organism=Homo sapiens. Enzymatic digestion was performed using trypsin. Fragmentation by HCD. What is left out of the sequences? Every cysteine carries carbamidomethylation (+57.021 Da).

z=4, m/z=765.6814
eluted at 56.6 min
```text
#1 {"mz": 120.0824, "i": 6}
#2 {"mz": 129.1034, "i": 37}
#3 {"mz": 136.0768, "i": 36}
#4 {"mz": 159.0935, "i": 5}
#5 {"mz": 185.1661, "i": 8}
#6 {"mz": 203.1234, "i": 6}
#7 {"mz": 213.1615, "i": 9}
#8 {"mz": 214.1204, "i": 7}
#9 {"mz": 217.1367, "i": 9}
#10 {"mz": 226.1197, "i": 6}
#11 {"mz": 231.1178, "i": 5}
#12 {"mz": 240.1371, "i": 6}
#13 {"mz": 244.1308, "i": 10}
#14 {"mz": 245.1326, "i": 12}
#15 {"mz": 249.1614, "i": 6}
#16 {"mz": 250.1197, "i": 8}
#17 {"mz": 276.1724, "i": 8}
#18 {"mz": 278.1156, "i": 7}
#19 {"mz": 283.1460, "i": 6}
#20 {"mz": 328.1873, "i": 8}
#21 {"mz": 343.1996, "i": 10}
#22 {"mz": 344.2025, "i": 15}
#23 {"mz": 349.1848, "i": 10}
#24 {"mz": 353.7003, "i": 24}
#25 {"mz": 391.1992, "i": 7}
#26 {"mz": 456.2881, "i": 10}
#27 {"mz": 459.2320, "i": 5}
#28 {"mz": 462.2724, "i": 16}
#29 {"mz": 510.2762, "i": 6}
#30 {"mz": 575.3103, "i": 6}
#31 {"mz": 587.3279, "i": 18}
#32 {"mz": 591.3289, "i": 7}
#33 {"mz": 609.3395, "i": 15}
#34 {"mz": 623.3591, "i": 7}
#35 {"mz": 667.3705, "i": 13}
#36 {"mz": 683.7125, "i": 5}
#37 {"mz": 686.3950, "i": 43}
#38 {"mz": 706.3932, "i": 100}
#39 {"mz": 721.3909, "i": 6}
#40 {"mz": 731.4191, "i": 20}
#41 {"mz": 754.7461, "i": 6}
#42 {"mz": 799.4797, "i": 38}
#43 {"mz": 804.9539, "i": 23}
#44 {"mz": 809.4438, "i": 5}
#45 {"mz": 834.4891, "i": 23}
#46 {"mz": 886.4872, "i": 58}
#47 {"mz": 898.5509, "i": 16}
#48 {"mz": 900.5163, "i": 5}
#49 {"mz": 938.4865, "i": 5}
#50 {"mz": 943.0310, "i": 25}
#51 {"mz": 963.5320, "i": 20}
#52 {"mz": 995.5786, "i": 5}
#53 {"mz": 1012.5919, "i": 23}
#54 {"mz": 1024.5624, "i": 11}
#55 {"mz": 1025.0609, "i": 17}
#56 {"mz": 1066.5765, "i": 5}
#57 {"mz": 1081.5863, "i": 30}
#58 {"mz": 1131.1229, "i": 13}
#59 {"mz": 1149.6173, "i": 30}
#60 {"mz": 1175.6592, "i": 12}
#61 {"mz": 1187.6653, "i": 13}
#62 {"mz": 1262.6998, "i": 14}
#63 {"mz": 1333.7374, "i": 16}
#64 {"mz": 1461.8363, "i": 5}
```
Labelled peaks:
y3 +SSR 349.1848
y4 +I 462.2724
y5 +F 609.3395
y6 +P 706.3932
y6²⁺ 353.7003
y7 +K 834.4891
y8 +E 963.5320
y9 +W 1149.6173
y9²⁺ 575.3103
y10 +L 1262.6998
y11 +A 1333.7374
y11²⁺ 667.3705
y12 +K 1461.8363
y12²⁺ 731.4191
y13²⁺ +F 804.9539
y14²⁺ +Y 886.4872
y14³⁺ 591.3289
y15²⁺ +I 943.0310
y16²⁺ +Y 1024.5624
y17²⁺ +N 1081.5863
y17³⁺ 721.3909
y18²⁺ +V 1131.1229
y19²⁺ +L 1187.6653
b2 +KD 244.1308
b3 +V 343.1996
b4 +L 456.2881
b5 +M 587.3279
b6 +V 686.3950
b7 +L 799.4797
b8 +V 898.5509
b9 +N 1012.5919
b10 +Y 1175.6592
b2-H2O 226.1197
internal VL-CO 185.1661
internal MV-CO 203.1234
internal VL 213.1615
internal VN 214.1204
internal LM-CO 217.1367
internal MV 231.1178
internal LM 245.1326
internal NY-CO 250.1197
internal FK 276.1724
internal NY 278.1156
internal DVL 328.1873
internal VLM 344.2025
internal NYI 391.1992
internal DVLM 459.2320
internal YFKA 510.2762
Imm-F 120.0824
Imm-Y 136.0768
Imm-W 159.0935
y16²⁺ M+1 1025.0609
Call: KDVLMVLVNYIYFKALWEKPFISSR
Confidence: 99%
Close rivals: -
Formula: C148H227N33O35S | Calculated mass: 3058.6718 Da | Mass error: +8.1 ppm | Protein's organism: Homo sapiens | Precursor neutral mass: 3058.696 Da | Order not fixed by the main ion series: K1-D2, S23-R25